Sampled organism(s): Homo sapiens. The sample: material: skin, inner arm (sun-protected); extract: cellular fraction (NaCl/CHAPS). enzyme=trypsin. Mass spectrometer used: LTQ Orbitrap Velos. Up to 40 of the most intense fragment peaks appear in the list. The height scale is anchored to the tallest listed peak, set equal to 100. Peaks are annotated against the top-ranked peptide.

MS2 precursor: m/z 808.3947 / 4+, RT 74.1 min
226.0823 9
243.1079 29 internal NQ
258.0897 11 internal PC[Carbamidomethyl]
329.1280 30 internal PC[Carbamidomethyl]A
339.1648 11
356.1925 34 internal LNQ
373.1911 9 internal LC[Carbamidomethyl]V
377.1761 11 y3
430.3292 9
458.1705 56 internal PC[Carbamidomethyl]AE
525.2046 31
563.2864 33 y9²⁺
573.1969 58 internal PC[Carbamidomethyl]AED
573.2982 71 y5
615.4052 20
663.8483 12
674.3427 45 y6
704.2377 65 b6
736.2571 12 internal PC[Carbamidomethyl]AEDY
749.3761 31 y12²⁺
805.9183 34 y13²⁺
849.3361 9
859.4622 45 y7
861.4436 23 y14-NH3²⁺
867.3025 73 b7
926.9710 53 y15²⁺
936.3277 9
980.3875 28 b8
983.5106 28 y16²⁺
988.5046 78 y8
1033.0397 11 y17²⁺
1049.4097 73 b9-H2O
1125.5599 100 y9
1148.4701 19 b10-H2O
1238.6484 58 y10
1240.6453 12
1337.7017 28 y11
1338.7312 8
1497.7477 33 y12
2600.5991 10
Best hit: MPC[Carbamidomethyl]AEDYLSVVLNQLC[Carbamidomethyl]VLHEK[Carbamidomethyl]TPVSDR - good, 90%
Modified residues: carbamidomethylation on C3, carbamidomethylation on C16 and carbamidomethylation on K21; Molecular formula: C138H224N38O45S3; Calculated monoisotopic mass: 3229.5570 Da; Precursor mass error: -2.3 ppm; Bonds covered: 16 of 26; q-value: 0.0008; Protein's organism: Homo sapiens; Neutral mass: 3229.550 Da; Order not fixed by the main ion series: M1-D6, S9-V10, N13-Q14, P23-V24, S25-R27